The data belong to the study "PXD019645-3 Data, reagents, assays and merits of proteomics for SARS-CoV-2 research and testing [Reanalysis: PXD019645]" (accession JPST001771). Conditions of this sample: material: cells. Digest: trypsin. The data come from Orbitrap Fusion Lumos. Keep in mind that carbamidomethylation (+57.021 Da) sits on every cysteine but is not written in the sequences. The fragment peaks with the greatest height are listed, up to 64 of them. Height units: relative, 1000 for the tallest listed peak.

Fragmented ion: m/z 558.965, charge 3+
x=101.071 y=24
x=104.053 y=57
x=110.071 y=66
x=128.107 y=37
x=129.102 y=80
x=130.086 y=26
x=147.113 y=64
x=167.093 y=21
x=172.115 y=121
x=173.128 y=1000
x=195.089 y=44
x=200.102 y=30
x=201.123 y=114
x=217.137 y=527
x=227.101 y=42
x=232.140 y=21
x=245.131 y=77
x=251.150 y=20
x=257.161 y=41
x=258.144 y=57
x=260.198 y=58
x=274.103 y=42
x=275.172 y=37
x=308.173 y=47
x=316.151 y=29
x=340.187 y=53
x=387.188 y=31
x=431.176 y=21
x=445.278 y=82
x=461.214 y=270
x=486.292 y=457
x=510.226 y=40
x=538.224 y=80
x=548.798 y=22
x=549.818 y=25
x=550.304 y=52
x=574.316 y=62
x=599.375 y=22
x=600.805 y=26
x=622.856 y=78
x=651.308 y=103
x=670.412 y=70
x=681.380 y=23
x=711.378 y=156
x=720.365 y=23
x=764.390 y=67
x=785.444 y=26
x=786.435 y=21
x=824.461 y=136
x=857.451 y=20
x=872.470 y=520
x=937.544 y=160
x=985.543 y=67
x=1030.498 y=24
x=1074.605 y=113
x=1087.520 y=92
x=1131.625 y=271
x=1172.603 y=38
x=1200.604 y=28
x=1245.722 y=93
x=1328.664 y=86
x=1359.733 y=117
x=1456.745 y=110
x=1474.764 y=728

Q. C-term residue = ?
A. Lysine (K)

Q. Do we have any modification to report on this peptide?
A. No, none.

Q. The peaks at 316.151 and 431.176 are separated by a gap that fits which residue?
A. The gap equals 115.025 and corresponds to aspartate (D), which has a residue mass of 115.027.

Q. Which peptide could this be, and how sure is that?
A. SIDDIGHLIHEGLQK
Confidence: 0.99

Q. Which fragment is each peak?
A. imm(Q) 101.071, imm(H) 110.071, y1-H2O+ 129.102, y1-NH3+ 130.086, y1+ 147.113, internal-GH-CO 167.093, a2+ 173.128, internal-GH 195.089, b2+ 201.123, internal-HL 251.150, y2-H2O+ 257.161, y2-NH3+ 258.144, y2+ 275.172, internal-IGH 308.173, b3+ 316.151, b4+ 431.176, y4+ 445.278, y5+ 574.316, y11++ 622.856, y6+ 711.378, y7+ 824.461, y8+ 937.544, y9+ 1074.605, y10+ 1131.625, y12+ 1359.733, y13-H2O+ 1456.745, y13+ 1474.764

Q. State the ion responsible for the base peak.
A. Ion: a2+. m/z: 173.128. Corresponds to the first 2 residues (SI), charge 1+, minus CO.

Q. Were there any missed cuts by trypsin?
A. No missed cleavages.

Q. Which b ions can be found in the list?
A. b2, b3 and b4.